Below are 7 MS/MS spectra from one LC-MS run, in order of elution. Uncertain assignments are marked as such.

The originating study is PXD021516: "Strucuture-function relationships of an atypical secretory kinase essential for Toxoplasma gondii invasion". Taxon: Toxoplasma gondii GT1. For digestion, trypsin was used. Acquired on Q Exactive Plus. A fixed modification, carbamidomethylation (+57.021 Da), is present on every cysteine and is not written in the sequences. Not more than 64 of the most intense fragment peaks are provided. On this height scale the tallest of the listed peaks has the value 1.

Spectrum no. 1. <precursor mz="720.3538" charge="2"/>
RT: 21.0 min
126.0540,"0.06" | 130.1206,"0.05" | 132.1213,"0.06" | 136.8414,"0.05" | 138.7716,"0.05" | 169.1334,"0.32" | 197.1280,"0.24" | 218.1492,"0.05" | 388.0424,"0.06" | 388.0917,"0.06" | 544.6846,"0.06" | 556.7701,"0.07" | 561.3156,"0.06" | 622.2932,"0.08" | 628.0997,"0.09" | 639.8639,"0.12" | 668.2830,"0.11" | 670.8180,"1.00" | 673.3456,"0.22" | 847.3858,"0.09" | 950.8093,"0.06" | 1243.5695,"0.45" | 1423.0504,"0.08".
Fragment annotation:
a2 169.13
b2 197.13
y2 218.15
y11^2 622.29
int PPETQD 668.28
y12^2 670.82
y6 673.35
b8-NH3 847.39
y11 1243.57
First choice: VPPETQDPETQAK (0.90)
Precursor error: -0.7 ppm | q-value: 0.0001

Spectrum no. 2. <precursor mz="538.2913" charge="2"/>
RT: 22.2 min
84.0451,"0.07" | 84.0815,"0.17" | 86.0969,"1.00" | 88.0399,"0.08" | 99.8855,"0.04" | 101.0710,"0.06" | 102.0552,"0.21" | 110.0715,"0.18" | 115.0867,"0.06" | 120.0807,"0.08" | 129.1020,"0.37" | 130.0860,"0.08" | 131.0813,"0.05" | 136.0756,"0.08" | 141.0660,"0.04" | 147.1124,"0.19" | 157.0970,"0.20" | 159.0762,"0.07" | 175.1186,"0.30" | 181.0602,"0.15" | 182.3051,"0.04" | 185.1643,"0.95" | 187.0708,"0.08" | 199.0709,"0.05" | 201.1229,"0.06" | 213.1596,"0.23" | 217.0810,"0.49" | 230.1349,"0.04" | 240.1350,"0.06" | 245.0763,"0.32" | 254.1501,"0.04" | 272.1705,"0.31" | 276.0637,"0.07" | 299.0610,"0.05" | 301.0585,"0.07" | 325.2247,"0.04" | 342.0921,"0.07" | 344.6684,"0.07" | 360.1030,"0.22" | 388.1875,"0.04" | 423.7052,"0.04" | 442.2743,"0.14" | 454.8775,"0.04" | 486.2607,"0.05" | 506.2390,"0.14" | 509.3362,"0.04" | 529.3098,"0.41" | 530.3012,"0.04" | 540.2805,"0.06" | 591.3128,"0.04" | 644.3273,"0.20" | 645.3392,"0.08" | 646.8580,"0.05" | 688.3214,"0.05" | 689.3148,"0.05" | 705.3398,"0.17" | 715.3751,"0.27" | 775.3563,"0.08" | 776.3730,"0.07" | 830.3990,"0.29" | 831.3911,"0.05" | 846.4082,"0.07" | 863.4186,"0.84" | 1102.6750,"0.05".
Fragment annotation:
imm(E-H2O) 84.05
imm(L/I) 86.10
imm(E) 102.06
y1 175.12
a2 185.16
b2 213.16
y6-NH3^2 344.67
y8-NH3^2 423.71
y5 591.31
y6-NH3 688.32
y8 863.42
First choice: VISANTSVER (0.90)
Precursor error: +1.0 ppm | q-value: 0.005
Apparently also in the isolation window: DEDADSAVPR [z=2] - b2 245.08, y2 272.17, b3 360.10, y4 442.27, y5 529.31, y7 715.38, y8 830.40

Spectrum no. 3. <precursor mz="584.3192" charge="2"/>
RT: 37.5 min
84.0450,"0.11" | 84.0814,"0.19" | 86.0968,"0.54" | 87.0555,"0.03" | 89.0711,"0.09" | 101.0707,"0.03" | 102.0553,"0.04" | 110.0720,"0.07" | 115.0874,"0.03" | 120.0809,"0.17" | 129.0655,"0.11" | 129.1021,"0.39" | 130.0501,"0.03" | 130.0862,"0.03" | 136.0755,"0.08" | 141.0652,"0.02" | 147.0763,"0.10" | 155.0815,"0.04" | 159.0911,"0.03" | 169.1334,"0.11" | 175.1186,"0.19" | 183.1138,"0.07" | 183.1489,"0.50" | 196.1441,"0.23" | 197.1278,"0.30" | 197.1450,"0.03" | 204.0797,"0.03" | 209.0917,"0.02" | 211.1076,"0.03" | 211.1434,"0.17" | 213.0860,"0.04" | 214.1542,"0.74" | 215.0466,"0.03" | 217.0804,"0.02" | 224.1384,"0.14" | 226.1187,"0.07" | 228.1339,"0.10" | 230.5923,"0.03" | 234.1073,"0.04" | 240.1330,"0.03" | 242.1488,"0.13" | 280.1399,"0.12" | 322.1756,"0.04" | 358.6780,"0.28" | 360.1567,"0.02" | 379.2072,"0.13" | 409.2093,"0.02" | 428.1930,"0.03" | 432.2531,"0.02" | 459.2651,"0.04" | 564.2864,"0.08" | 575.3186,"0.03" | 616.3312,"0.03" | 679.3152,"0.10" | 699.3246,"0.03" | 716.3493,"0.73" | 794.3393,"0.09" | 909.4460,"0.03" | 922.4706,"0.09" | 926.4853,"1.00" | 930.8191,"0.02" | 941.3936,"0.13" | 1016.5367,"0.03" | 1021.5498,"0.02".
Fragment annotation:
imm(Q-NH3) 84.05
imm(L/I) 86.10
imm(N) 87.06
a1 101.07
y1 175.12
int IP-CO 183.15
int IP 211.14
a2 214.15
b2-H2O 224.14
b2 242.15
b3-NH3 322.18
y6^2 358.68
int IPCG 428.19
y4 459.27
y6-NH3 699.32
y6 716.35
y8 926.49
First choice: QIPIPCGLNR (0.90)
Precursor error: +0.7 ppm | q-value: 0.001
Apparently also in the isolation window: LNFDDNAGFR [z=2] - b2 228.13, y3 379.21, y5 564.29, y6 679.32, y7 794.34

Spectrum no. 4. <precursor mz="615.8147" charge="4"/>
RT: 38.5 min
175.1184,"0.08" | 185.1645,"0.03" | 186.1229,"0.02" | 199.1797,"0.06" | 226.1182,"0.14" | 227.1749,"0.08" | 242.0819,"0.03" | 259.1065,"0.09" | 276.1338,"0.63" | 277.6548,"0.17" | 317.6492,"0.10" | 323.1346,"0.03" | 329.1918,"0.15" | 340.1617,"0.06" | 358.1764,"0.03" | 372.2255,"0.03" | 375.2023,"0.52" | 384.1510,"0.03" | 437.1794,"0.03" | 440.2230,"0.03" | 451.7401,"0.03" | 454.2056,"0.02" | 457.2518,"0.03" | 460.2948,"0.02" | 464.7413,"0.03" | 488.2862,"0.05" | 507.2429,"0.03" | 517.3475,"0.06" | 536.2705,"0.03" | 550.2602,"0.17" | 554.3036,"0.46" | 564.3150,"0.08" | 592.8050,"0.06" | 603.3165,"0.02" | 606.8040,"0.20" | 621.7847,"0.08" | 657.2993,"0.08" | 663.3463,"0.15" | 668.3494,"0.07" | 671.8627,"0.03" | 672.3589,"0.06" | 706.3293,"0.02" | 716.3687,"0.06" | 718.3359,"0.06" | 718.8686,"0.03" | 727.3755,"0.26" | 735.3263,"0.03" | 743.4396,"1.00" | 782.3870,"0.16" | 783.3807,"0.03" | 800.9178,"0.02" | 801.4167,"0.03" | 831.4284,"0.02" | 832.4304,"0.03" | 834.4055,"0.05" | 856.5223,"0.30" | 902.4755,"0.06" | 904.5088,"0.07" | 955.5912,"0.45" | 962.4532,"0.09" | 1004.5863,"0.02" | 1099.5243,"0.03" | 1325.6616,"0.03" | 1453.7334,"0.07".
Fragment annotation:
y1 175.12
b2 186.12
y5^2 277.65
y3 329.19
int PQN 340.16
y4-NH3 440.22
int PQNN 454.21
y4 457.25
b9^2 550.26
y5 554.30
b10^2 606.80
b11^2 663.35
y6 668.35
b12-NH3^2 718.87
b12^2 727.38
b6 735.33
y7 782.39
b14-NH3^2 831.43
b7 834.41
b8 962.45
b9 1099.52
b11 1325.66
b12 1453.73
First choice: KGEEQYVQHLLQPQNNPQGPR (0.99)
Precursor error: -0.4 ppm | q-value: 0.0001

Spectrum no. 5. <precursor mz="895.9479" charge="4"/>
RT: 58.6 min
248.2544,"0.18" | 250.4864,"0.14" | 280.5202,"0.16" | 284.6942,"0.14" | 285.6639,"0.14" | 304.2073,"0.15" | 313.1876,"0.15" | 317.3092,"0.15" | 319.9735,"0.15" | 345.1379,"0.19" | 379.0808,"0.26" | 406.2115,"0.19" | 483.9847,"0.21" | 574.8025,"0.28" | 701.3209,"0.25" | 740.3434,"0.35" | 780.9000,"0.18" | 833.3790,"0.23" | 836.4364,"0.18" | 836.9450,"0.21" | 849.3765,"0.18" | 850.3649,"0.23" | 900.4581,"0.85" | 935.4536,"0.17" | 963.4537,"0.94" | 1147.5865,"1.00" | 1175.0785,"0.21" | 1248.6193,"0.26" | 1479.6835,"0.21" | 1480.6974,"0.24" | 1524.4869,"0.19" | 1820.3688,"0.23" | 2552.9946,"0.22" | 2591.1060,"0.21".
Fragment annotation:
int AAGL 313.19
b3 345.14
y5 701.32
b12^2 740.34
y14^2 780.90
b13^2 833.38
y15-NH3^2 836.44
y15-NH3^2 iso1 836.95
b7 850.36
y16-NH3^2 900.46
a8 935.45
b8 963.45
y9 1147.59
y10 1248.62
b12 1479.68
b12 iso1 1480.70
First choice: TNEYADRIPQYQWVQQAAGLTPVHIYEFSR (0.90)
Precursor error: +2.5 ppm | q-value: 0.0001

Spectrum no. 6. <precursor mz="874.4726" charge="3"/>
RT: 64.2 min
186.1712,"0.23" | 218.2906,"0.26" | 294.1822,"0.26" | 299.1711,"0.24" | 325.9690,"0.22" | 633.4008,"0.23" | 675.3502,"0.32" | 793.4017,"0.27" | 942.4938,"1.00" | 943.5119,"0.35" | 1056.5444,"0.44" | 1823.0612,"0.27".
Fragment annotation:
b3 299.17
y6 675.35
y9 942.49
y10 1056.54
First choice: AINIGVVQAMVEVLQNPAVSNPTTR (0.60)

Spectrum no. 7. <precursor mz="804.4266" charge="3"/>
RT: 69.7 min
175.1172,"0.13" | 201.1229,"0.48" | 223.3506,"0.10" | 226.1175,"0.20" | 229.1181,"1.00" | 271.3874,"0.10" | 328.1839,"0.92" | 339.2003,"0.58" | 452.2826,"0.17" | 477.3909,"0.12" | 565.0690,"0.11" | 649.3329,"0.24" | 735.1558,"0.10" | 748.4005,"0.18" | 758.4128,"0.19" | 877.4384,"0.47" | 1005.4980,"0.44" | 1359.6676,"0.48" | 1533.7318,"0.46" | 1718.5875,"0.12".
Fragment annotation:
y1 175.12
a2 201.12
int PQ 226.12
b2 229.12
b3 328.18
int PQL 339.20
int PQLI 452.28
y5 649.33
y6 748.40
y7 877.44
y8 1005.50
y11 1359.67
y13 1533.73
First choice: DLVVPQLISSPAWQEVTEMLR (0.90)
Precursor error: +0.6 ppm | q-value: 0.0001